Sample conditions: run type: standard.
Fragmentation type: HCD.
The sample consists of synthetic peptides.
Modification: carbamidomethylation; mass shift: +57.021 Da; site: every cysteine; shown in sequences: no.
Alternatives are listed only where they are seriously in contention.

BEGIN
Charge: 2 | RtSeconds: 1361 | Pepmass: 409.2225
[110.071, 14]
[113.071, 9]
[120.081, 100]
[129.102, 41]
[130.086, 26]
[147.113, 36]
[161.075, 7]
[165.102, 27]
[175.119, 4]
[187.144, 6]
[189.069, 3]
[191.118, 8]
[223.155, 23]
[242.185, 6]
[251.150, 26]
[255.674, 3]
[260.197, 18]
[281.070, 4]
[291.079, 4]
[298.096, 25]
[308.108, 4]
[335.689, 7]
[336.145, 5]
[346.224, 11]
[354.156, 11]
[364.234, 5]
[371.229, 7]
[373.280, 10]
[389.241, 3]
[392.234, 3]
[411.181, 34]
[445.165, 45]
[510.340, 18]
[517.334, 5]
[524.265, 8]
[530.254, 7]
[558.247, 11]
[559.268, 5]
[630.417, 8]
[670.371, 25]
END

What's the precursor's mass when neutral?
Neutral mass = 2 × (m/z − 1.00728) = 816.430 Da.

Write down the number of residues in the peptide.
6 residues in total.

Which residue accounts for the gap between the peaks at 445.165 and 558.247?
For a gap of 113.082, the match is leucine or isoleucine (L/I), with residue mass 113.084.

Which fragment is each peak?
147.113 [y1]; 260.197 [y2]; 373.280 [y3]; 510.340 [y4]; 255.674 [y4 2+]; 670.371 [y5]; 335.689 [y5 2+]; 308.108 [b2]; 445.165 [b3]; 558.247 [b4]; 129.102 [y1-H2O]; 130.086 [y1-NH3]; 242.185 [y2-H2O]; 530.254 [a4]; 223.155 [internal HI-CO]; 251.150 [internal HI]; 298.096 [internal CH]; 364.234 [internal HIL]; 411.181 [internal CHI]; 524.265 [internal CHIL]; 110.071 [Imm-H]; 120.081 [Imm-F]

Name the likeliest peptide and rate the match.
{"FCHILK": "98%"}